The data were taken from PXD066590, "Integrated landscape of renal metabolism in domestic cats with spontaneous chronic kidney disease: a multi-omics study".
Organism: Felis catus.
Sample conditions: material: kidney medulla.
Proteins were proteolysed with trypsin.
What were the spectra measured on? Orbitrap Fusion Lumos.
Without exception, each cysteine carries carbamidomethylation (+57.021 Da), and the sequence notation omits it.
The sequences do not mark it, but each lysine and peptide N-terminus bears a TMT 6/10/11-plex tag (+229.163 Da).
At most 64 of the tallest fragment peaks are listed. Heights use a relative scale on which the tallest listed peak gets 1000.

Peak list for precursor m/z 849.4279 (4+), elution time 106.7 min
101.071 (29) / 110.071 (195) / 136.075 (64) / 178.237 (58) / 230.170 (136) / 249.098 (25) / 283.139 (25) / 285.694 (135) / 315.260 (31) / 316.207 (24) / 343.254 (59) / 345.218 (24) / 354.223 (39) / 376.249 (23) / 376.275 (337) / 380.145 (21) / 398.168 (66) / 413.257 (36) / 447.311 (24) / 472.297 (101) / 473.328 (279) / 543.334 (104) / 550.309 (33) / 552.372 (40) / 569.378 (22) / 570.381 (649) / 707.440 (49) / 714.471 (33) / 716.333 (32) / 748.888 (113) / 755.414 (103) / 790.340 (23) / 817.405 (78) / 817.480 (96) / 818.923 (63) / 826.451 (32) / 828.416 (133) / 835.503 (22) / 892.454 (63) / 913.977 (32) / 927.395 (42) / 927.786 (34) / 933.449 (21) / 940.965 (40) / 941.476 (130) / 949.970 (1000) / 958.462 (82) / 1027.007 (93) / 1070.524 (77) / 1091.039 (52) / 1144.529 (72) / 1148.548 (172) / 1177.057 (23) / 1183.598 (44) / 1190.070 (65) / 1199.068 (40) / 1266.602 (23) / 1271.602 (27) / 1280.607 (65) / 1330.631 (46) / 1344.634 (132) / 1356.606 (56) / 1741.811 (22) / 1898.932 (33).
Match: LEAPDADELPRAEFDPGQDTYQHPPK
Match confidence: 0.99
Close rivals: none
Mass error: -1.7 ppm
Share of listed intensity explained: 82%
Bond coverage: 20 of 25
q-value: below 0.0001
Protein match: Aconitate hydratase, mitochondrial (ACO2, A0ABI8ADN6)
Location: 531-556
Stretches of unproven order: P4-D5, P10-E13, P16-G17
Marked peaks:
101.071 (29) [immonium Q] / 110.071 (195) [immonium H] / 136.075 (64) [immonium Y] / 178.237 (58) [unknown] / 230.170 (136) [tag ion] / 249.098 (25) [unknown] / 283.139 (25) [int(PGQ)] / 285.694 (135) [y3^2] / 315.260 (31) [a1] / 316.207 (24) [unknown] / 343.254 (59) [b1] / 345.218 (24) [unknown] / 354.223 (39) [y4^2] / 376.249 (23) [unknown] / 376.275 (337) [y1] / 380.145 (21) [int(DTY)] / 398.168 (66) [int(DPGQ)] / 413.257 (36) [unknown] / 447.311 (24) [unknown] / 472.297 (101) [b2] / 473.328 (279) [y2] / 543.334 (104) [b3] / 550.309 (33) [y7^2] / 552.372 (40) [y3-H2O] / 569.378 (22) [unknown] / 570.381 (649) [y3] / 707.440 (49) [y4] / 714.471 (33) [unknown] / 716.333 (32) [int(PRAEFD)] / 748.888 (113) [y11^2] / 755.414 (103) [b5] / 790.340 (23) [unknown] / 817.405 (78) [unknown] / 817.480 (96) [unknown] / 818.923 (63) [b13^2] / 826.451 (32) [b6] / 828.416 (133) [unknown] / 835.503 (22) [y5] / 892.454 (63) [b14^2] / 913.977 (32) [unknown] / 927.395 (42) [unknown] / 927.786 (34) [unknown] / 933.449 (21) [unknown] / 940.965 (40) [b15-H2O^2] / 941.476 (130) [b7] / 949.970 (1000) [b15^2] / 958.462 (82) [unknown] / 1027.007 (93) [b17^2] / 1070.524 (77) [b8] / 1091.039 (52) [b18^2] / 1144.529 (72) [unknown] / 1148.548 (172) [b19^2] / 1177.057 (23) [unknown] / 1183.598 (44) [b9] / 1190.070 (65) [b20-H2O^2] / 1199.068 (40) [b20^2] / 1266.602 (23) [unknown] / 1271.602 (27) [b21-H2O^2] / 1280.607 (65) [b21^2] / 1330.631 (46) [unknown] / 1344.634 (132) [b22^2] / 1356.606 (56) [unknown] / 1741.811 (22) [unknown] / 1898.932 (33) [b15].